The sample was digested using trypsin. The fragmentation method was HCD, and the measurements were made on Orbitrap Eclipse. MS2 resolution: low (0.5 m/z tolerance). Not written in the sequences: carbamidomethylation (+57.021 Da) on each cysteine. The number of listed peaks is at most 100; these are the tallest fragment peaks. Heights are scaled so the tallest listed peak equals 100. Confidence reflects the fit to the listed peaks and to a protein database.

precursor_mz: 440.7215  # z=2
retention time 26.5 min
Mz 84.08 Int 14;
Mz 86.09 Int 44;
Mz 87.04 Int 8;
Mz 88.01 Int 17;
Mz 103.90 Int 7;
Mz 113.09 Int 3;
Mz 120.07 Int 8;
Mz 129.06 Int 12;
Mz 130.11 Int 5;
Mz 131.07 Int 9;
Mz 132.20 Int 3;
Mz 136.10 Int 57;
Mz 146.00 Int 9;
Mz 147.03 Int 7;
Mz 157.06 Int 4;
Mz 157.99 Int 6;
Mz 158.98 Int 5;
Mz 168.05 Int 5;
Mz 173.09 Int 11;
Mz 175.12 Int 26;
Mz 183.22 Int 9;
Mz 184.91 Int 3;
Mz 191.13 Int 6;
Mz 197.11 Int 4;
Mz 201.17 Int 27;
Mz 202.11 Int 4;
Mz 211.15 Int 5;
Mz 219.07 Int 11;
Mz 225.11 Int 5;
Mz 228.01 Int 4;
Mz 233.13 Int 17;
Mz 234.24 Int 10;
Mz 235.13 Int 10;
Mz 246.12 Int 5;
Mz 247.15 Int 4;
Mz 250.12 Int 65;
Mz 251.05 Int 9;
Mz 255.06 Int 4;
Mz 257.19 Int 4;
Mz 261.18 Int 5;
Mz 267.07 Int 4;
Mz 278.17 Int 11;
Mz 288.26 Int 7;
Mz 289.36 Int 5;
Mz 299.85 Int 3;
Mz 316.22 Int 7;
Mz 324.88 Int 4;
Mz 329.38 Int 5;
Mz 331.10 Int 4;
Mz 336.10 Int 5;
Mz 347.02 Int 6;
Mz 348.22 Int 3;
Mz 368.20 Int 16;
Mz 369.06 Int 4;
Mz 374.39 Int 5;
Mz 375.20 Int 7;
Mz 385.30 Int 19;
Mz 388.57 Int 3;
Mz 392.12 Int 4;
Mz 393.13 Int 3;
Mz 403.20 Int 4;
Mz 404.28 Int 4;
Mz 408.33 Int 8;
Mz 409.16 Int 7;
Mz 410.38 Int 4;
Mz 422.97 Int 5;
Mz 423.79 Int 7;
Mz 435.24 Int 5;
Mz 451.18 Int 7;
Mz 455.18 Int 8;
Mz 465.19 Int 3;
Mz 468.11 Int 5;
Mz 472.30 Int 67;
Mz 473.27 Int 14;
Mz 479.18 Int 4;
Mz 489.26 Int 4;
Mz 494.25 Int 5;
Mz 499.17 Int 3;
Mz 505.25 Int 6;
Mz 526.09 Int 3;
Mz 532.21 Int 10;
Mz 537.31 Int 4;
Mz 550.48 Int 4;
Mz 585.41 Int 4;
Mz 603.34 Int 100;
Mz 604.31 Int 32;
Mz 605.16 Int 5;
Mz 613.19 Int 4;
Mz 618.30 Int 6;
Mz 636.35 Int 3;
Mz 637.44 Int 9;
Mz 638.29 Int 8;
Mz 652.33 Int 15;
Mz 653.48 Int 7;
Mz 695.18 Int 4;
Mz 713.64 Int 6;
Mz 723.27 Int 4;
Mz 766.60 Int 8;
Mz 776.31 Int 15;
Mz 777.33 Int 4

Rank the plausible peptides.
NYMSPLR [99%]

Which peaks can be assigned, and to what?
175.12,y1
288.26,y2
385.30,y3
472.30,y4
603.34,y5
278.17,b2
368.20,y3-NH3
261.18,b2-NH3
392.12,b3-NH3
479.18,b4-NH3
250.12,a2
86.09,imm. L/I
136.10,imm. Y
369.06,y3-NH3 isotope
473.27,y4 isotope
604.31,y5 isotope